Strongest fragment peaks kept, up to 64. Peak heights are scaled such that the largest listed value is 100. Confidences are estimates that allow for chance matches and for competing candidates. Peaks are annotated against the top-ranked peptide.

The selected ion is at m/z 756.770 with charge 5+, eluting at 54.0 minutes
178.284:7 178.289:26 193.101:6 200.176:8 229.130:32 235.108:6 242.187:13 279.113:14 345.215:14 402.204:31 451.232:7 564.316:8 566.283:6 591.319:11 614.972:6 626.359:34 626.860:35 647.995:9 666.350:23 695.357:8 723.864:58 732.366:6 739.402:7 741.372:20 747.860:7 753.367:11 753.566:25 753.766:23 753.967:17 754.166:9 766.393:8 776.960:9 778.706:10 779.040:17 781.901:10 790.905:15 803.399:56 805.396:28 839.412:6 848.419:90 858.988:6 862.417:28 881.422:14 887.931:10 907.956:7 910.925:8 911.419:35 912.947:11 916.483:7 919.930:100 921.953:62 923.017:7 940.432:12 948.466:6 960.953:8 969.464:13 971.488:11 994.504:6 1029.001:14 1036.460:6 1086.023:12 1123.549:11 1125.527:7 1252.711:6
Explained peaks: 345.215 [y3+], 591.319 [y5+], 803.399 [y7+], 402.204 [y7++], 916.483 [y8+], 666.350 [y12++], 723.864 [y13++], 805.396 [y14++], 862.417 [y15++], 919.930 [y16++], 969.464 [y17++], 451.232 [b4+], 564.316 [b5+], 695.357 [b6+], 766.393 [b7+], 881.422 [b8+], 994.504 [b9+], 1123.549 [b10+], 741.372 [b13++], 790.905 [b14++], 848.419 [b15++], 921.953 [b16++], 614.972 [b16+++], 971.488 [b17++], 647.995 [b17+++], 1029.001 [b18++], 1086.023 [b19++], 778.706 [b20+++], 739.402 [y7-CH4SO+], 887.931 [y16-CH4SO++], 910.925 [y16-H2O++], 911.419 [y16-NH3++], 960.953 [y17-NH3++], 732.366 [b13-H2O++], 781.901 [b14-H2O++], 839.412 [b15-H2O++], 912.947 [b16-H2O++], 753.367 [precursor-NH3^5], 242.187 [KI internal], 753.566 [precursor-NH3^5 13C], 753.766 [precursor-NH3^5 13C2], 753.967 [precursor-NH3^5 13C3], 779.040 [b20+++ 13C]
Rank 1: IAHELMADLEKETVDFVDNYDGTEKIPDVM(+15.99)PTK 99%
Chemical formula: C165H259N39O58S2
Theoretical neutral mass: 3778.7958 Da
Bond coverage: 20 of 32
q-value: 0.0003
From protein: DNA gyrase subunit A (gyrA, P0AES4)
Protein positions: 130-162
Organism: Escherichia coli
Observed mass: 3778.814 Da
Stretches of unproven order: I1-E4, K11-T13, G22-K25, P27-D28, V29-M30, P31-K33

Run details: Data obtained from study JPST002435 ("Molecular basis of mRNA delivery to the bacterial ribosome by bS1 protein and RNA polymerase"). The sample is from Escherichia coli. Conditions of this sample: fraction: peptide SEC fraction 5. The digestion used trypsin. Spectra were recorded on Orbitrap Fusion Lumos using HCD fragmentation.